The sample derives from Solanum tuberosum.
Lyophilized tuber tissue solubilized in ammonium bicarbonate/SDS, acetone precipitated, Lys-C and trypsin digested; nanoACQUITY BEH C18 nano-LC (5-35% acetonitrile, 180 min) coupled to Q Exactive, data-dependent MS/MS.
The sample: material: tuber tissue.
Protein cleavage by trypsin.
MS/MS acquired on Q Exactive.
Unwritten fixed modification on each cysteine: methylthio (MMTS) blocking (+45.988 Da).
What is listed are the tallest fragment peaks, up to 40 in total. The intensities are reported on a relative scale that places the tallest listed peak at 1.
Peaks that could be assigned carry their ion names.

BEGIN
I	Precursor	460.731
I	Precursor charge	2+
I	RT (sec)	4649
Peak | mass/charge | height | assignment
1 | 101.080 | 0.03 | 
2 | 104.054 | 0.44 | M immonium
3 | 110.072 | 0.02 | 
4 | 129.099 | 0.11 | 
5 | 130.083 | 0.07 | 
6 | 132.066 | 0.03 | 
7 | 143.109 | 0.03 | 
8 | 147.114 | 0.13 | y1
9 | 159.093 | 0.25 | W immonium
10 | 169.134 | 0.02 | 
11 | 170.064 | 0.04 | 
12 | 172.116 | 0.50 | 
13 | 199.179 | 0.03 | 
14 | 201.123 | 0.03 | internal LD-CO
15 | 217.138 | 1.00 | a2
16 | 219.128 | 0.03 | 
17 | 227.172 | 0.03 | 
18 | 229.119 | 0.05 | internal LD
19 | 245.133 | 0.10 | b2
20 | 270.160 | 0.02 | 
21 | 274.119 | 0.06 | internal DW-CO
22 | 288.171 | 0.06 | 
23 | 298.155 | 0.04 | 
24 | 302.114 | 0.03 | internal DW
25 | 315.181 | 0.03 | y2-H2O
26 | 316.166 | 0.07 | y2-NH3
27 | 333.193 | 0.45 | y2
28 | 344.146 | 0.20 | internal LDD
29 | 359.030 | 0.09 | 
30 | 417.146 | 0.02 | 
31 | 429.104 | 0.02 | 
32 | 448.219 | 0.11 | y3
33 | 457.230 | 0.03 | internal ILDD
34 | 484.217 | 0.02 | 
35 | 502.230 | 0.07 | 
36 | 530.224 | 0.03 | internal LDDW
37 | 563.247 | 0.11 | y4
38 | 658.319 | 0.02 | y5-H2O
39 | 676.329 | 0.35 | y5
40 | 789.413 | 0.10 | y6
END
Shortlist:
- MILDDWK [firm, 99%]
Formula: C42H65N9O12S
Monoisotopic mass: 919.4473 Da
Matched intensity: 74%
Cleavages seen: 6 of 6
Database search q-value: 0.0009
Measured neutral mass: 919.447 Da
Residues whose order the peaks leave open: none